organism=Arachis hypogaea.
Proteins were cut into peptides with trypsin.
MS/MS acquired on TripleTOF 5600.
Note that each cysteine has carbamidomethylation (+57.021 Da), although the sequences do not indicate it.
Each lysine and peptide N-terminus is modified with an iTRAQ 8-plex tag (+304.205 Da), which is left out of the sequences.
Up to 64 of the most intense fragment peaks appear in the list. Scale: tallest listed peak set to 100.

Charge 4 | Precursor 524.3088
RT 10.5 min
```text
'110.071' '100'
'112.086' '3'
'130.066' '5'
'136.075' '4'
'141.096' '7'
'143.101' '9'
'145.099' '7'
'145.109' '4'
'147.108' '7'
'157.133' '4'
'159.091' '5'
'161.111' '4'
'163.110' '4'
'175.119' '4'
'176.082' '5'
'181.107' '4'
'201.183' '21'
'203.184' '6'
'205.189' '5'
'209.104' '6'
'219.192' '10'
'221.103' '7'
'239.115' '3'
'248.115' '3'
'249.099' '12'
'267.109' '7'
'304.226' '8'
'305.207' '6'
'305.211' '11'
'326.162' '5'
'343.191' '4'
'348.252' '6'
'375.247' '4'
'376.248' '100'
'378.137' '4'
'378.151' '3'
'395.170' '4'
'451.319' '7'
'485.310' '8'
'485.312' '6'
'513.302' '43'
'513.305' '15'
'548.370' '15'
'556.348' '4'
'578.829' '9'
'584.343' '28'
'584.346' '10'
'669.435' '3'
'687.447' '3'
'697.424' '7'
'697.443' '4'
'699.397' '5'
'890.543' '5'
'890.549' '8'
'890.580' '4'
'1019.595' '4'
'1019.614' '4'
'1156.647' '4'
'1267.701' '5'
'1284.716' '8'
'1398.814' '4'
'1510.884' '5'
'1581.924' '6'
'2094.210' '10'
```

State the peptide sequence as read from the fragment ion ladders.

Since the precursor at m/z 524.3088 has charge 4+, its neutral mass is 2093.206 Da.

With water plus a proton (19.018) as the starting point, the y ladder from the C-terminus reads:
y1 451.319: +432.301 = K(+304.21)
y2 548.370: +97.051 = P
y4 890.549: +342.179 = tentatively R + W, order unknown
y5 1019.595: +129.046 = E
y6 1156.647: +137.052 = H
y7 1284.716: +128.069 = Q
y9 1510.884: +226.168 = a mass that would fit L/I + L/I
y10 1581.924: +71.040 = A
From the final y ion to the full peptide (MH+): 512.29 = tentatively A + H, after taking off the terminal +304.21, order unknown

b fragments, read from the N-terminus, starting with one proton (1.007):
b1 376.248: +375.241 = A with the terminal +304.21
b2 513.305: +137.057 = H
b3 584.346: +71.041 = A
b4 697.424: +113.078 = L/I

Joining the ladders at b 697.424 and y 1284.716: 113.08 = L/I

Together the steps give AHALLQHE{342.179}PK, with each open stretch written as its mass. Any L could be I.

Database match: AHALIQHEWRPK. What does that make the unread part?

Gap 342.179 -> WR (342.180)
Its calculated mass is 2093.211 Da, and the precursor gives 2093.206.

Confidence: confident, 99%
Marked peaks:
immonium H	110.07
immonium R-17	112.09
immonium W	159.09
int. HA-28	181.11
int. HA	209.10
int. HE-28	239.12
int. HE-18	249.10
int. HE	267.11
tag ion	305.21
a1	348.25
b1	376.25
y1	451.32
a2	485.31
b2	513.31
y2	548.37
a3	556.35
y6^2	578.83
b3	584.35
a4	669.44
y3-17	687.45
b4	697.42
y8^2	699.40
y4	890.55
y5	1019.60
y6	1156.65
y7-17	1267.70
y7	1284.72
y9	1510.88
y10	1581.92
precursor	2094.21